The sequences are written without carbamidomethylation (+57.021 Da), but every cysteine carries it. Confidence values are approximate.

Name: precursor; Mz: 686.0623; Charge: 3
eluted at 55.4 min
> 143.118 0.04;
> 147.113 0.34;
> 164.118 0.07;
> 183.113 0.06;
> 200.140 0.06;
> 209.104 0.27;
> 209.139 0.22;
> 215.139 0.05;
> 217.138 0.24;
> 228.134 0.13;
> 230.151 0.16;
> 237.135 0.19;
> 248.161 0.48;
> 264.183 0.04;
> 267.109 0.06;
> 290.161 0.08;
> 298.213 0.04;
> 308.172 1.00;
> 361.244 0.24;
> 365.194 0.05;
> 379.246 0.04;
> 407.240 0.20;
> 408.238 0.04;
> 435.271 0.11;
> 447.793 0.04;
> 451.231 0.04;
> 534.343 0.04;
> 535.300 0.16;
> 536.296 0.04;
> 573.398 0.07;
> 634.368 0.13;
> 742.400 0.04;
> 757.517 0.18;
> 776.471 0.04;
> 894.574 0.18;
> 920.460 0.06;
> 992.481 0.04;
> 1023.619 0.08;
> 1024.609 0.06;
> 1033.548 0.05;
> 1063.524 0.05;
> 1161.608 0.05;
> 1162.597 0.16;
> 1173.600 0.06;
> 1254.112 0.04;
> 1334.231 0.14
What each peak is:
147.113  y1 +K
248.161  y2 +T
361.244  y3 +L
573.398  y5 +LV
757.517  y7 +AL
894.574  y8 +H
447.793  y8^2
1023.619  y9 +E
308.172  b3 +VAH
407.240  b4 +V
535.300  b5 +Q
634.368  b6 +V
920.460  b9 +GNN(deam)
1033.548  b10 +L
1162.597  b11 +E
230.151  y2-H2O
290.161  b3-H2O
143.118  a2
379.246  a4
200.140  int(VQ-CO)
209.104  int(AH)
209.139  int(HV-CO)
215.139  int(LT)
228.134  int(VQ)
237.135  int(HV)
267.109  int(EH)
298.213  int(ALL)
365.194  int(HVQ)
435.271  int(HALL)
451.231  int(LEHA)
Candidate peptides: {"VAHVQVGNN(deam)LEHALLVLTK": "45%", "VAHVQVGN(deam)NLEHALLVLTK": "40%", "VAHVQVGNNLEHALLVLTK picked at isotope +1": "10%"}
Protein match: Cyclic di-AMP receptor B (darB, O31698)
Residues: 24-42
Species: Bacillus subtilis

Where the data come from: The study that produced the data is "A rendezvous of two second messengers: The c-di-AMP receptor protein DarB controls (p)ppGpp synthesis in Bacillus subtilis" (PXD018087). This one is from Bacillus subtilis subsp. subtilis str. 168. Experimental condition: strain: 168; material: affinity pull-down eluate; extract: SDS-PAGE gel band, in-gel trypsin digest. Protein cleavage by trypsin. Fragment ions were generated by HCD.